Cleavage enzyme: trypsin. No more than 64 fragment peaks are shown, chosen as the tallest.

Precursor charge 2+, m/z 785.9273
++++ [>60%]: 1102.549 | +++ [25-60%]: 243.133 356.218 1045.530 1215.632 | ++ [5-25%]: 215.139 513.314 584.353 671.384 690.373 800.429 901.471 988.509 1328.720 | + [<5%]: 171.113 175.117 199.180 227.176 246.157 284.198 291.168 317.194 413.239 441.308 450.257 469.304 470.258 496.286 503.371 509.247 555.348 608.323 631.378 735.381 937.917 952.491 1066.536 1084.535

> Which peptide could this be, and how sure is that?
LEILGGSTESAPVAAR (99%)

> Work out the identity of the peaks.
175.12 y1
246.16 y2
317.19 y3
513.31 y5
584.35 y6
671.38 y7
800.43 y8
901.47 y9
988.51 y10
1045.53 y11
1102.55 y12
1215.63 y13
608.32 y13^2
1328.72 y14
243.13 b2
356.22 b3
469.30 b4
496.29 y5-NH3
1084.54 y12-H2O
215.14 a2
441.31 a4
171.11 internal LG
199.18 internal IL-CO
227.18 internal IL
284.20 internal ILG
413.24 internal EILG